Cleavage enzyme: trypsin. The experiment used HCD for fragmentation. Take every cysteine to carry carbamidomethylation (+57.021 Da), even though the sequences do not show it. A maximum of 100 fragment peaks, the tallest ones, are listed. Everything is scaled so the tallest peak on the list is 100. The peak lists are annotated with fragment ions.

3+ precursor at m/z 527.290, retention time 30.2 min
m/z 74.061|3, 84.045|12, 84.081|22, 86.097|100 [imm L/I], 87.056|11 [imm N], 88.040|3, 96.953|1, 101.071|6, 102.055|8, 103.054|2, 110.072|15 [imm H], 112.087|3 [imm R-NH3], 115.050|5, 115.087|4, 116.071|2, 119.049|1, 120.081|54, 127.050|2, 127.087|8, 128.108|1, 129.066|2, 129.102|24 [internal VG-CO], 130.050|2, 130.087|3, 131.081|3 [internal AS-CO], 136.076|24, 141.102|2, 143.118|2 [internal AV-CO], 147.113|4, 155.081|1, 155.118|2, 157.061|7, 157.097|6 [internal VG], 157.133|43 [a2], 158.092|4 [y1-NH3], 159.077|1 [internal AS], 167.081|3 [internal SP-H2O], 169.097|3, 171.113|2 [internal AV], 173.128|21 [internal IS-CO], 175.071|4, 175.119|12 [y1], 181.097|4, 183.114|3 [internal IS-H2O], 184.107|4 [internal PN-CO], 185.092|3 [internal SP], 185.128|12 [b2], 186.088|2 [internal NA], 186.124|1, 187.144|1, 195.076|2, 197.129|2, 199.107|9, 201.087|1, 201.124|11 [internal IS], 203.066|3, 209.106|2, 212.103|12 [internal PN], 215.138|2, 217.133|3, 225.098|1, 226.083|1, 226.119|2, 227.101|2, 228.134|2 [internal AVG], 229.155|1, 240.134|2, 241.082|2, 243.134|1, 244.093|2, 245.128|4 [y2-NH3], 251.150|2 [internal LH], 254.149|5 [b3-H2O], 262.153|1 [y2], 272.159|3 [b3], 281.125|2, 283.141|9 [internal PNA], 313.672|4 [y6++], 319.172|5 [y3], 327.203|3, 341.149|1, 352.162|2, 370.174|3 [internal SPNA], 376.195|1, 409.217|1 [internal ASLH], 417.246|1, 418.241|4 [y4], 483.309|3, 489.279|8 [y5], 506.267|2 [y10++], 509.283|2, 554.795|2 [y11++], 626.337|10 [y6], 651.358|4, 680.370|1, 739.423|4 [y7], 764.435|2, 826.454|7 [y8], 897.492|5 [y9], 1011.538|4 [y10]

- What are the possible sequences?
  1. AISLSPNASLHAVGSR: 99%

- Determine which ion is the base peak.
  The ion observed at m/z 86.097 is imm L/I. It represents the immonium ion of leucine or isoleucine.

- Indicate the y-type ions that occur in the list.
  y1, y2, y3, y4, y5, y6, y7, y8, y9, y10 and y11.